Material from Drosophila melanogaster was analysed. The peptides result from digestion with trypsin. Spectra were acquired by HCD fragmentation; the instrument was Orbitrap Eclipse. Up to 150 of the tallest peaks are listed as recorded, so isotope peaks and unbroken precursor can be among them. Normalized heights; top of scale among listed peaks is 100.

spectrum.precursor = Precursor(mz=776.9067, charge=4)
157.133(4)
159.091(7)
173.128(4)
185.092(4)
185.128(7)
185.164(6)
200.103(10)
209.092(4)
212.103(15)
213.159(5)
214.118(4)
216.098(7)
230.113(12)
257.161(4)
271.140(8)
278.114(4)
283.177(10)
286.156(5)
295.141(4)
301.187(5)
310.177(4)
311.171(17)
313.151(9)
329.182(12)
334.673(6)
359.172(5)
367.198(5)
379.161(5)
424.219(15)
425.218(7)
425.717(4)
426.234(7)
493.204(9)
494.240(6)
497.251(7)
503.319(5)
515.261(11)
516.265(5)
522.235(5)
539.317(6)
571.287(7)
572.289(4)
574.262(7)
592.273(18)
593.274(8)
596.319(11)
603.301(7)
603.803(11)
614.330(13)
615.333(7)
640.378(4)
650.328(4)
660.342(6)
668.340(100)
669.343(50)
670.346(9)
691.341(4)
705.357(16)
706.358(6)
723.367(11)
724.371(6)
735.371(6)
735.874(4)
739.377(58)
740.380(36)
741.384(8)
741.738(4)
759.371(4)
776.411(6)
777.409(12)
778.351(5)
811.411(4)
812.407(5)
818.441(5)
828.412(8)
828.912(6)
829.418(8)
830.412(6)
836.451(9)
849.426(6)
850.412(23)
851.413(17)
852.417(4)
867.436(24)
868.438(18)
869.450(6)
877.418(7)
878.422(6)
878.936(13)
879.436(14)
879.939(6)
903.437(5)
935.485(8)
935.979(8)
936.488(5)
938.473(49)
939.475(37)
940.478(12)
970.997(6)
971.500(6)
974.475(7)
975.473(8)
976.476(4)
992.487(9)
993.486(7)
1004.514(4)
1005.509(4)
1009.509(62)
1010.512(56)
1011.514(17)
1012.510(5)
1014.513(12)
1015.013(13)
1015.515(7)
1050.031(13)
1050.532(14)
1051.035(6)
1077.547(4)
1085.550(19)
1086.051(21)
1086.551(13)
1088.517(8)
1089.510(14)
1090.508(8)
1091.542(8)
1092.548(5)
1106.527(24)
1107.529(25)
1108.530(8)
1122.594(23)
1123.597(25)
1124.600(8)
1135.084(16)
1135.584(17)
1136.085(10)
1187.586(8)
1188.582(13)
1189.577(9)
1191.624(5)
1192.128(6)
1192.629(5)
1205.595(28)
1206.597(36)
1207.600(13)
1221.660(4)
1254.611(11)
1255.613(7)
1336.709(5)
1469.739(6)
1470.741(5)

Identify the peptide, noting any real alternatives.
EPAPSQLIVAASALTWSKYSSYNHGTVVK
Confidence: very strong

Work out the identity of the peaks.
159.09 -> Imm-W; 173.13 -> y3²⁺; 209.09 -> b2-H2O; 295.14 -> int(PSQ-H2O); 313.15 -> int(PSQ); 426.23 -> int(PSQL); 503.32 -> y5; 539.32 -> int(PSQLI); 592.27 -> b6-H2O; 593.27 -> b6-H2O 13C; 640.38 -> y6; 705.36 -> b7-H2O; 706.36 -> b7-H2O 13C; 723.37 -> b7; 724.37 -> b7 13C; 735.37 -> y13²⁺; 735.87 -> y13²⁺ 13C; 818.44 -> b8-H2O; 828.41 -> y14²⁺; 828.91 -> y14²⁺ 13C; 836.45 -> b8; 878.94 -> y15²⁺; 879.44 -> y15²⁺ 13C; 879.94 -> y15²⁺ 13C2; 935.49 -> y16²⁺; 935.98 -> y16²⁺ 13C; 936.49 -> y16²⁺ 13C2; 971.00 -> y17²⁺; 971.50 -> y17²⁺ 13C; 1004.51 -> y9; 1005.51 -> y9 13C; 1014.51 -> y18²⁺; 1015.01 -> y18²⁺ 13C; 1015.52 -> y18²⁺ 13C2; 1050.03 -> y19²⁺; 1050.53 -> y19²⁺ 13C; 1051.04 -> y19²⁺ 13C2; 1085.55 -> y20²⁺; 1086.05 -> y20²⁺ 13C; 1086.55 -> y20²⁺ 13C2; 1091.54 -> y10; 1092.55 -> y10 13C; 1135.08 -> y21²⁺; 1135.58 -> y21²⁺ 13C; 1136.09 -> y21²⁺ 13C2; 1191.62 -> y22²⁺; 1192.13 -> y22²⁺ 13C; 1192.63 -> y22²⁺ 13C2; 1254.61 -> y11; 1255.61 -> y11 13C; 1469.74 -> y13; 1470.74 -> y13 13C
Likely also present: AGTVWVNTYNVLAAQAPFGGYK, charge 3, m/z 776.40; its peaks: 230.11 -> b3; 310.18 -> y2; 329.18 -> b4; 367.20 -> y3; 424.22 -> y4; 515.26 -> b5; 571.29 -> y5; 614.33 -> b6; 668.34 -> y6; 739.38 -> y7; 829.42 -> b8; 867.44 -> y8; 938.47 -> y9; 992.49 -> b9; 1009.51 -> y10; 1106.53 -> b10; 1122.59 -> y11; 1205.60 -> b11; 1221.66 -> y12